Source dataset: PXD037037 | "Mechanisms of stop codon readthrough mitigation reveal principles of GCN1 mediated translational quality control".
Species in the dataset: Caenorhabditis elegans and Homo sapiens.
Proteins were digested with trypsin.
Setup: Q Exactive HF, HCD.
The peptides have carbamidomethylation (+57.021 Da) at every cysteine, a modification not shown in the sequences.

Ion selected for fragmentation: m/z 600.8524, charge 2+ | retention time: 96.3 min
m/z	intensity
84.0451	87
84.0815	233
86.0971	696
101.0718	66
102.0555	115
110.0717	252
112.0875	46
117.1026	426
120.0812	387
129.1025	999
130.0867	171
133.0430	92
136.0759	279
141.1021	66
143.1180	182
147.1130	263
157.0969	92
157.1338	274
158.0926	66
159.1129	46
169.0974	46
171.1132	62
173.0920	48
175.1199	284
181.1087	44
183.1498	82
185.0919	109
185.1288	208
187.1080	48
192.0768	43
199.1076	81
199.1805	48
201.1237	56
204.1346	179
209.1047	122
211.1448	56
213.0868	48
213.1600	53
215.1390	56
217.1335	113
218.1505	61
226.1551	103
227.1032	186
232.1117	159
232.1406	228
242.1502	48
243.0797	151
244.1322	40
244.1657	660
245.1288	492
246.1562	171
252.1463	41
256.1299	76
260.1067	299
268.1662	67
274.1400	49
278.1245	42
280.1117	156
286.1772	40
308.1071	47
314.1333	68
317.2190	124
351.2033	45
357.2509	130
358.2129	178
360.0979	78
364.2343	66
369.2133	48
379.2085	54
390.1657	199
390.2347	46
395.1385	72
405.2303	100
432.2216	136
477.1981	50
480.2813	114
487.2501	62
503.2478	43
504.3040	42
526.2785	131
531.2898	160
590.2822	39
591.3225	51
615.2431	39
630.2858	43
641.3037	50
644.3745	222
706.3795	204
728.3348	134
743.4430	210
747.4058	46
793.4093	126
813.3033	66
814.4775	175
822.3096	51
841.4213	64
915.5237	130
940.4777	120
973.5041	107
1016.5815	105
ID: ALTTAVLVGEAR
Conf.: very high, 99%
Molecular formula: C52H93N15O17 | Calculated mass: 1199.6874 Da | Error: +2.4 ppm | Matched intensity: 25% | Protein match: Probable methylmalonate-semialdehyde/malonate-semialdehyde dehydrogenase [acylating], mitochondrial (alh-8, P52713) | Species: Caenorhabditis elegans | Precursor neutral mass: 1199.690 Da | Specificity: one end was not made by the enzyme | Order not shown by the fragments: A1-L2, G9-E10
Matched peaks:
immonium E-H2O	84.0451
immonium L/I	86.0971
immonium E	102.0555
immonium R-NH3	112.0875
a2	157.1338
y1-NH3	158.0926
y1	175.1199
b2	185.1288
y2	246.1562
internal-TTA-H2O	256.1299
b3-H2O	268.1662
internal-TTA	274.1400
b3	286.1772
b4-H2O	369.2133
y4	432.2216
y5	531.2898
y6	644.3745
y7	743.4430
y8	814.4775
y9	915.5237
y10	1016.5815